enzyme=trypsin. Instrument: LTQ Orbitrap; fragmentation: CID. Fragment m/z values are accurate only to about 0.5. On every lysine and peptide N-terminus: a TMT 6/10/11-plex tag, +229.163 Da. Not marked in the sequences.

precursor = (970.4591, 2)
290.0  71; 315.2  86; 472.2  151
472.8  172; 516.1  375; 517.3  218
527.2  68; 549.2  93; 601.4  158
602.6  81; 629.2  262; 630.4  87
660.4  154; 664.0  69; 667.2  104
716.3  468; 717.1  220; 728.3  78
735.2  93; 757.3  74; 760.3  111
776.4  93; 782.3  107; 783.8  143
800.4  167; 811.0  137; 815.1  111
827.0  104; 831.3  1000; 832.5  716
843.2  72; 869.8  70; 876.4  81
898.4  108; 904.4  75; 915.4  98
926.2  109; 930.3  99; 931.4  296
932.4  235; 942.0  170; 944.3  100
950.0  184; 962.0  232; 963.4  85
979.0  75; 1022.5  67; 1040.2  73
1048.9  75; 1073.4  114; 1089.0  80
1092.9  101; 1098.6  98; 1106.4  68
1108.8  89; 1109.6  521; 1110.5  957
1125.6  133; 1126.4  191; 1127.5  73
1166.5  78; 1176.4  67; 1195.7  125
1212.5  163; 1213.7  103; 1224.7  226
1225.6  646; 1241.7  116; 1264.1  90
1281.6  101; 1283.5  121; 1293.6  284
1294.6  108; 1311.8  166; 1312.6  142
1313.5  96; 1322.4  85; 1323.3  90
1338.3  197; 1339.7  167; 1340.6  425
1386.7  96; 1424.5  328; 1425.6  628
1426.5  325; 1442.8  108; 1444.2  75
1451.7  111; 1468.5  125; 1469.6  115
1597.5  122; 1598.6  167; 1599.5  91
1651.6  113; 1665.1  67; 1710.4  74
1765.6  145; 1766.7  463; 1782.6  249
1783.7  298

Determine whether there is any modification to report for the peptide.
None.

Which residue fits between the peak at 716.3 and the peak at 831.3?
For a gap of 115.0, the match is aspartate (D), with residue mass 115.0.

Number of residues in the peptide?
Its length is 14 residues.

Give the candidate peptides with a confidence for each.
LEEDDMYSVLPEDR
ID confidence: 99%
Could also be: none

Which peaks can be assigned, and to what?
290.0 = y2 | 315.2 = a1 | 472.2 = b2 | 516.1 = y4 | 629.2 = y5 | 716.3 = b4 | 717.1 = b4+i | 728.3 = y6 | 831.3 = b5 | 944.3 = b6-H2O | 1109.6 = y9 | 1212.5 = b8 | 1283.5 = a9 | 1322.4 = y11-NH3 | 1424.5 = b10 | 1468.5 = y12 | 1469.6 = y12+i | 1597.5 = y13 | 1765.6 = b13

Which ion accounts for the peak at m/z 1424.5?
The ion observed at m/z 1424.5 is b10. It represents the first 10 residues (LEEDDMYSVL), charge 1+.